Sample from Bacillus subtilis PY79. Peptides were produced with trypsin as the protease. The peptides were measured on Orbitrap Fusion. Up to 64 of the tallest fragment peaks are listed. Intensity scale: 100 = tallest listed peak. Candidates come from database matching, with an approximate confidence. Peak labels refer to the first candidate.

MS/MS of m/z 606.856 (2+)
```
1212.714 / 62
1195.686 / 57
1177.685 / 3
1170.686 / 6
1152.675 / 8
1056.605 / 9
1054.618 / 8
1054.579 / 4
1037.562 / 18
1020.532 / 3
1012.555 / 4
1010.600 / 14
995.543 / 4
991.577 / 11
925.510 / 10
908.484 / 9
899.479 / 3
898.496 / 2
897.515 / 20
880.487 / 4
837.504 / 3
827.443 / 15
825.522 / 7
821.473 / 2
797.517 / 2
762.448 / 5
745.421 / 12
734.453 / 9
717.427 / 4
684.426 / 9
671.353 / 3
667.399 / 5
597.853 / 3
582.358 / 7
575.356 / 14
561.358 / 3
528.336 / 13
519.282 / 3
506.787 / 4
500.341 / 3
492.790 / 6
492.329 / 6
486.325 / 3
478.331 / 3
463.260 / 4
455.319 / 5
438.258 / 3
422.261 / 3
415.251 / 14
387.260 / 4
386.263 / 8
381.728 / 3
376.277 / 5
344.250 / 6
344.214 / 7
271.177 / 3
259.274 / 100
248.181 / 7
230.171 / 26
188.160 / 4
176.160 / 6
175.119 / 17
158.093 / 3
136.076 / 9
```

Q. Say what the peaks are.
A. y1 +R 175.119, y5 671.353, y7 +GV 827.443, b5 762.448, b5²⁺ 381.728, b6 +Y 925.510, b6²⁺ 463.260, y1-NH3 158.093, y2-NH3 271.177, b4-NH3 582.358, b5-NH3 745.421, b6-NH3 908.484, a5 734.453, a6 897.515, p-H2O²⁺ 597.853, p 1212.714, imm. Y 136.076, tag ion 230.171

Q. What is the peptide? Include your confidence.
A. (+229.16)-RGVGYYLR
Probability correct: 98%
Close rivals: none

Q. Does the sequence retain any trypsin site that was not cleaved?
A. After R1; 1 in total.

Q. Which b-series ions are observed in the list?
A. b5 and b6.